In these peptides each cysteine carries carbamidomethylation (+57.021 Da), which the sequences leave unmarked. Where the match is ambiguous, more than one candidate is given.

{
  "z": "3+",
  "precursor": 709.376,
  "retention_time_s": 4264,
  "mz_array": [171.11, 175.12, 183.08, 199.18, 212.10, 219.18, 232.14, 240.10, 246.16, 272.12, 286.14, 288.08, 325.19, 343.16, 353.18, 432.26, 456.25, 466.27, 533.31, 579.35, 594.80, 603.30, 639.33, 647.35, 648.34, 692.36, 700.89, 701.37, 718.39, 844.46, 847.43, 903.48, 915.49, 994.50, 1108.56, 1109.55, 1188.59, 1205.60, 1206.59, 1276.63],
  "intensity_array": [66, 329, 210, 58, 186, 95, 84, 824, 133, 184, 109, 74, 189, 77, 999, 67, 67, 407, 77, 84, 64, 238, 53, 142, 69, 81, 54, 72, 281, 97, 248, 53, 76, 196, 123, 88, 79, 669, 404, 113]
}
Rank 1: [Formyl]-PGGLLLGDVAPNFEANTTVGR
Assignment confidence: 90%
Calculated mass: 2125.0804 Da; Matched intensity: 78%; Neutral mass: 2125.106 Da
Interpreted peaks:
int GL 171.11
y1 175.12
b2 183.08
a3 212.10
y2 232.14
b3 240.10
int GDV 272.12
int LGD 286.14
a4 325.19
b4 353.18
y4 432.26
b5 466.27
y5 533.31
b6 579.35
y11-NH3++ 594.80
y11++ 603.30
y6 647.35
y7 718.39
y8 847.43
y9 994.50
y10 1108.56
y11 1205.60
y12 1276.63

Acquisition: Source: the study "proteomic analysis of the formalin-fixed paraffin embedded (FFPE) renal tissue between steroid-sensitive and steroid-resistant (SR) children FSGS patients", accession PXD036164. organism=Homo sapiens. Protease for the digest: trypsin. Run on Q Exactive HF, fragmented with HCD.